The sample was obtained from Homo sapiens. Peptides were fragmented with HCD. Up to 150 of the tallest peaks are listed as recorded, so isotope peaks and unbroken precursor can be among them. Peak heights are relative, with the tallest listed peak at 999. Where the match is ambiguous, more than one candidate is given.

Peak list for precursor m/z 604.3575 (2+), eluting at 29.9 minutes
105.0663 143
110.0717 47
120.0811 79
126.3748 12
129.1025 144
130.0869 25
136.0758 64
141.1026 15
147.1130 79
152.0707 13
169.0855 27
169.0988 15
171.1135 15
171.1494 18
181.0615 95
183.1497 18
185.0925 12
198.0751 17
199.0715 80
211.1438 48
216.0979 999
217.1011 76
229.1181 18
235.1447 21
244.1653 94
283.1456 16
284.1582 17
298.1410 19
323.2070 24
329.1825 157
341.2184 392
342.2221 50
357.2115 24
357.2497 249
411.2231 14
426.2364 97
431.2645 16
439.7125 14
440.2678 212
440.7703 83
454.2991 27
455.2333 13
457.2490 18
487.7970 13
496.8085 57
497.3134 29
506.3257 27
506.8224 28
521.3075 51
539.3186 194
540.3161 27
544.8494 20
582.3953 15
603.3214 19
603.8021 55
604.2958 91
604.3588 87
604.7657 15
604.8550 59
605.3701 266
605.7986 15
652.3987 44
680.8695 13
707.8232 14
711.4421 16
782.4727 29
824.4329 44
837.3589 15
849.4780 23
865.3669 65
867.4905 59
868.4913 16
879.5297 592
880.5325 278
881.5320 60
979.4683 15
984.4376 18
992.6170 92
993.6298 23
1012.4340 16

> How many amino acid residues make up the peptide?
Peptide length = 11 residues.

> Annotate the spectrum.
129.1025 -> y1-H2O | 130.0869 -> y1-NH3 | 141.1026 -> internal-PA-CO | 147.1130 -> y1 | 169.0988 -> internal-PA | 183.1497 -> internal-LP-CO | 199.0715 -> b2-NH3 | 211.1438 -> internal-LP | 216.0979 -> b2 | 217.1011 -> b2 iso1 | 244.1653 -> y2 | 298.1410 -> internal-PAE | 323.2070 -> y3-H2O | 329.1825 -> b3 | 341.2184 -> y3 | 342.2221 -> y3 iso1 | 411.2231 -> internal-LPAE | 426.2364 -> b4 | 431.2645 -> y8-H2O 2+ | 440.2678 -> y8 2+ | 440.7703 -> y8 2+ iso1 | 454.2991 -> y4 | 487.7970 -> y9-H2O 2+ | 496.8085 -> y9 2+ | 497.3134 -> y9 2+ iso1 | 539.3186 -> internal-PAEKL | 582.3953 -> y5 | 604.3588 -> prec 2+ | 604.8550 -> prec 2+ iso1 | 711.4421 -> y6 | 782.4727 -> y7 | 849.4780 -> b8-H2O | 867.4905 -> b8 | 868.4913 -> b8 iso1 | 879.5297 -> y8 | 880.5325 -> y8 iso1 | 881.5320 -> y8 iso2 | 992.6170 -> y9

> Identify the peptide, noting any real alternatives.
1. SQLPAEKLPPK: firm